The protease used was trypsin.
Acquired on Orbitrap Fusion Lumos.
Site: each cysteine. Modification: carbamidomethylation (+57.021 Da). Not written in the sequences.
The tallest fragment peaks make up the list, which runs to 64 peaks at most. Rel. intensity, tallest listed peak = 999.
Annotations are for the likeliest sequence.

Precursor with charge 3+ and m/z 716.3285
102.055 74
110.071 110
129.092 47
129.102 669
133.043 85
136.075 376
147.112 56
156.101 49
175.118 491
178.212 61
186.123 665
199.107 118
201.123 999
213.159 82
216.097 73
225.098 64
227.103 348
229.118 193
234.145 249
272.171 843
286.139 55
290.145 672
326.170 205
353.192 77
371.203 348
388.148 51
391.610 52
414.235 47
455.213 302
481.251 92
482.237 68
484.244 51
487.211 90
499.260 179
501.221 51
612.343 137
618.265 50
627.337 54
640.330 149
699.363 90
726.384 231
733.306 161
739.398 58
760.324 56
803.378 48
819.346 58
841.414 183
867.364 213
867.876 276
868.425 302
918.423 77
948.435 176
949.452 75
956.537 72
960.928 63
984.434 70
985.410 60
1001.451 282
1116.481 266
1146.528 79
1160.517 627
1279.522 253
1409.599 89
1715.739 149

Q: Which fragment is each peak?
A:
147.11  y1
234.15  y2
371.20  y3
499.26  y4
612.34  y5
726.38  y6
841.41  y7
1001.45  y8
501.22  y8(2+)
1116.48  y9
1279.52  y10
867.36  y14(2+)
229.12  b2
286.14  b3
414.24  b4
640.33  b6
739.40  b7
868.43  b8
1146.53  b10
129.10  y1-H2O
353.19  y3-H2O
481.25  y4-H2O
482.24  y4-NH3
1715.74  y14-H2O
199.11  b4-NH3(2+)
201.12  a2
186.12  internal GK
225.10  internal HS
227.10  internal PE
326.17  internal PEV
455.21  internal PEVE
733.31  internal PEVEYD
102.06  imm(E)
110.07  imm(H)
133.04  imm(C(cam))
136.08  imm(Y)

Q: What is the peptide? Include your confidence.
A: DIGKPEVEYDCDNLQHSK
Est. probability: 0.99

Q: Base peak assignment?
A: mz=201.123; ion=a2; description=the first 2 residues (DI), charge 1+, minus CO

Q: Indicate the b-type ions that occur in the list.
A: b2, b3, b4, b6, b7, b8 and b10.

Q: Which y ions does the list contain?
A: y1, y2, y3, y4, y5, y6, y7, y8, y9, y10 and y14.